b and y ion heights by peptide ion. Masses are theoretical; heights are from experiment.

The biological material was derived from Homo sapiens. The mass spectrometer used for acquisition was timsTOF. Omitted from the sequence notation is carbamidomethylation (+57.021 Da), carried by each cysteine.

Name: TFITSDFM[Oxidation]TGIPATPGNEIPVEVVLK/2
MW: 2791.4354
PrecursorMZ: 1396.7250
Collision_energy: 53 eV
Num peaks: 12
359.265 92 y3
665.314 48 b6
783.497 35 y7
812.383 66 b7
959.418 79 b8
1060.466 45 b9
1117.487 67 b10
1230.571 38 b11
1293.741 46 y12
1394.789 24 y13
1499.709 40 b14
1562.879 100 y15

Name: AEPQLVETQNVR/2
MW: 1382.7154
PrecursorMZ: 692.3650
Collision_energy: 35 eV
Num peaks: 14
274.187 52 y2
426.198 52 b4
516.289 55 y4
539.282 34 b5
617.337 45 y5
638.351 47 b6
746.379 100 y6
767.393 46 b7
845.448 39 y7
868.441 33 b8
958.532 82 y8
1086.590 44 y9
1110.543 21 b10
1183.643 28 y10

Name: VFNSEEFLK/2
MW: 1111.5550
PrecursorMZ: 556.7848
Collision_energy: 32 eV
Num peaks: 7
260.197 45 y2
407.265 26 y3
536.308 65 y4
665.350 35 y5
752.383 100 y6
866.425 69 y7
1013.494 74 y8